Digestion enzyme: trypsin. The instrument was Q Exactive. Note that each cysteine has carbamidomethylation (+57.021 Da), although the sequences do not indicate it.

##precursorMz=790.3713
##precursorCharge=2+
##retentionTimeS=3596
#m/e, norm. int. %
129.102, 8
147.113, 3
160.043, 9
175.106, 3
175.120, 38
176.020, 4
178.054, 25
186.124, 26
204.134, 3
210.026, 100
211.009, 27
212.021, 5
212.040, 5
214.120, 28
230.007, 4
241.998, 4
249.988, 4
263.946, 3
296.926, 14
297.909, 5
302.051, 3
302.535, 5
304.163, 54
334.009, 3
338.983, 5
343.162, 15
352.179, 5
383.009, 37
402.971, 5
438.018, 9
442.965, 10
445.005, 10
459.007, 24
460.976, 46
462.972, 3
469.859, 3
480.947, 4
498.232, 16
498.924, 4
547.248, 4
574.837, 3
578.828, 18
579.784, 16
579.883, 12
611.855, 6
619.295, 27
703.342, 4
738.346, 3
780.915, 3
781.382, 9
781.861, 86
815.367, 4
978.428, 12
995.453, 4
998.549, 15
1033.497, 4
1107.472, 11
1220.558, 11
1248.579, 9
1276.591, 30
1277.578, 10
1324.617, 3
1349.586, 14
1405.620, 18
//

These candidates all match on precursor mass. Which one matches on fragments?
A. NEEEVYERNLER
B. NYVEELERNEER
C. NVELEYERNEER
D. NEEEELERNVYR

Answer: C
Matched b and y ions per candidate: 4 for A, 7 for B, 12 for C and 2 for D.

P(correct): 0.99
Explained peaks:
ion	m/z
y(1)	175.120
a(2)	186.124
b(2)	214.120
y(2)	304.163
b(3)	343.162
y(7)++	498.232
y(4)	547.248
y(9)++	619.295
y(5)	703.342
precursor-NH3++	781.861
y(6)-NH3	815.367
y(7)-NH3	978.428
y(7)	995.453
b(8)	1033.497
y(8)-NH3	1107.472
y(9)-NH3	1220.558
b(10)	1276.591
y(10)-NH3	1349.586
b(11)	1405.620